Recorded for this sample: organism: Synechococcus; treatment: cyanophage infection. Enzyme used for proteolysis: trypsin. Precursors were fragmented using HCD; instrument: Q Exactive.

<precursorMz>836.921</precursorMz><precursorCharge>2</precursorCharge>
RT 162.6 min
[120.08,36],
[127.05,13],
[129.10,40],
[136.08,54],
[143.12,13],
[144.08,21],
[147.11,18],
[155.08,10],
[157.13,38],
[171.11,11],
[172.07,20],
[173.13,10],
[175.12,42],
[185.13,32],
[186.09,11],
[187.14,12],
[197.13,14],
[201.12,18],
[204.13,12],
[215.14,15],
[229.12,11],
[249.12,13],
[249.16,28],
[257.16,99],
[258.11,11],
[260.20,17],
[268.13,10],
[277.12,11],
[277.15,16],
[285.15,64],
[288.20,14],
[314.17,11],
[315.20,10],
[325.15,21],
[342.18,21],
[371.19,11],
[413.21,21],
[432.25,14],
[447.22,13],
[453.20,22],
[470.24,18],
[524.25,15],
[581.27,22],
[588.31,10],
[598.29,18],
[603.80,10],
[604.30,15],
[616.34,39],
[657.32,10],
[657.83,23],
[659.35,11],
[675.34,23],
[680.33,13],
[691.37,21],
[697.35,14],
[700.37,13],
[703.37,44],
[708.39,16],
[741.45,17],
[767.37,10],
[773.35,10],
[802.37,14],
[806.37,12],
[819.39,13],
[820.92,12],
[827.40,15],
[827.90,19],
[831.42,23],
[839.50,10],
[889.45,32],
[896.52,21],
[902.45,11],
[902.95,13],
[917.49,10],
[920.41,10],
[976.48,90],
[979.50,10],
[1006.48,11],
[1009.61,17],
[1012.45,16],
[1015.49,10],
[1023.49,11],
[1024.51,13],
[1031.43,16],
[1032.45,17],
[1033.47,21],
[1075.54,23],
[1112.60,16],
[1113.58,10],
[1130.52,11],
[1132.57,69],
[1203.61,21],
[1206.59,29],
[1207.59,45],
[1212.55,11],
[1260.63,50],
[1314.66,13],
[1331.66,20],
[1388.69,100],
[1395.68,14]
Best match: no reliable match